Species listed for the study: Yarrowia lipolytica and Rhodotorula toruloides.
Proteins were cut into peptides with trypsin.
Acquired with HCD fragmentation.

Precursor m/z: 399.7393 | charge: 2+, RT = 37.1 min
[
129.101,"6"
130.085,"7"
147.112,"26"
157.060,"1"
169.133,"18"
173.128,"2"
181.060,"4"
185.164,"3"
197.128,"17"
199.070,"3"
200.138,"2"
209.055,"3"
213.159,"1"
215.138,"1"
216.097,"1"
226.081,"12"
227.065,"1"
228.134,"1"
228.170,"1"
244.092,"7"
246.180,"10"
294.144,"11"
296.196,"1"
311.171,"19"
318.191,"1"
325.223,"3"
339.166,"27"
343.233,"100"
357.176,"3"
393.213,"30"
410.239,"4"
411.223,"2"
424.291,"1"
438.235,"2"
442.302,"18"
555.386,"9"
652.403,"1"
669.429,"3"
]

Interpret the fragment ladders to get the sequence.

The uncharged mass of the precursor at m/z 399.7393 (2+) is 797.464 Da.

The y series is read from the C-terminus and starts from water plus a proton (19.018):
y1 147.112: +128.094 = K
y2 246.180: +99.068 = V
y3 343.233: +97.053 = P
y4 442.302: +99.069 = V
y5 555.386: +113.084 = L/I
y6 669.429: +114.043 = N
End of the y ladder to MH+: 129.04 = E

With a proton (1.007) as the starting point, the b ladder from the N-terminus reads:
b2 244.092: +243.085 = a gap consistent with D + Q, or E + N, or G + W
b3 357.176: +113.084 = L/I

Peptide match ENLVPVK; calc. mass 797.465 Da. Note that the steps do not separate L from I.

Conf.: 99%
Assigned peaks: y1 at 147.112; y2 at 246.180; y3 at 343.233; y4 at 442.302; y5 at 555.386; y6 at 669.429; b2 at 244.092; b3 at 357.176; y1-H2O at 129.101; y1-NH3 at 130.085; y2-H2O at 228.170; y3-H2O at 325.223; y4-H2O at 424.291; y6-NH3 at 652.403; b2-H2O at 226.081; b2-NH3 at 227.065; b3-H2O at 339.166; b4-H2O at 438.235; a2 at 216.097; internal-VP-CO at 169.133; internal-LV-CO at 185.164; internal-VP at 197.128; internal-NL-CO at 200.138; internal-LV at 213.159; internal-NL at 228.134; internal-VPV at 296.196